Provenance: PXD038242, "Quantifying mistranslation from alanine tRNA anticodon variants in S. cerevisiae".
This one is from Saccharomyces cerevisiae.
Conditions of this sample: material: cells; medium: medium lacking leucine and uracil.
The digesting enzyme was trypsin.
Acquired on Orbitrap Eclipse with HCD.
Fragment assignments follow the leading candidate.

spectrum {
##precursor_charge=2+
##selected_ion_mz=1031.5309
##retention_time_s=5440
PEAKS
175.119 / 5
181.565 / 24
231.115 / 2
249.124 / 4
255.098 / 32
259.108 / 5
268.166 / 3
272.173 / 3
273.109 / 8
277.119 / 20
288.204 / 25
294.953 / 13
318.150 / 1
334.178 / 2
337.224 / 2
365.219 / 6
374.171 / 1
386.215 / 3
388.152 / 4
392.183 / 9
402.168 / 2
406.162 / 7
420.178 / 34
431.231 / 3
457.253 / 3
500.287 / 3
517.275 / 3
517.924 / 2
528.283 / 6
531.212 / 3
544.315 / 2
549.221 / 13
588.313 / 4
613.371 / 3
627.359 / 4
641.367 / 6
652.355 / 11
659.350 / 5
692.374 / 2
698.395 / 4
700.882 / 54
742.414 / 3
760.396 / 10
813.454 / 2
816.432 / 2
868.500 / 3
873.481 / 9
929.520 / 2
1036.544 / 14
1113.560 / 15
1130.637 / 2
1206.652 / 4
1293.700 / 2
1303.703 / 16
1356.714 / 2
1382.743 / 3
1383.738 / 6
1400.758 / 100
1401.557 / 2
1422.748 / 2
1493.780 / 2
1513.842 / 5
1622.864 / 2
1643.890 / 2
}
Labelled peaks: y1 +R at 175.119 | y2 +L at 288.204 | y4 +ND at 517.275 | y5 +A at 588.313 | y6 +A at 659.350 | y7 +T at 760.396 | y8 +I at 873.481 | y9 +Y at 1036.544 | y10 +K(+42.01) at 1206.652 | y11 +P at 1303.703 | y11^2 at 652.355 | y12 +P at 1400.758 | y12^2 at 700.882 | y13 +L at 1513.842 | b2 +(+42.01)-TE at 273.109 | b3 +F at 420.178 | b4 +E at 549.221 | y12-H2O at 1382.743 | y12-NH3 at 1383.738 | y12-NH3^2 at 692.374 | b2-H2O at 255.098 | b3-H2O at 402.168 | b4-H2O at 531.212 | a3 at 392.183 | internal-EF-CO at 249.124 | internal-EF-H2O at 259.108 | internal-PK(+42.01) at 268.166 | internal-EF at 277.119 | internal-K(+42.01)Y at 334.178 | internal-PPK(+42.01) at 365.219 | internal-EFE-H2O at 388.152 | internal-EFE at 406.162 | internal-PK(+42.01)Y at 431.231 | internal-PPK(+42.01)Y at 528.283 | internal-PK(+42.01)YI at 544.315 | internal-PPK(+42.01)YI at 641.367 | internal-PPK(+42.01)YIT at 742.414
Best candidate: (+42.01)-TEFELPPK(+42.01)YITAANDLR [firm]
PTMs: acetylation on the N-terminus and acetylation on K8
Molecular formula: C94H144N22O30
Monoisotopic mass: 2061.0419 Da
Intensity explained: 81%
Backbone bonds with an ion: 14 of 16
Protein: Low specificity L-threonine aldolase (GLY1, P37303)
Taxon: Saccharomyces cerevisiae
Measured neutral mass: 2061.047 Da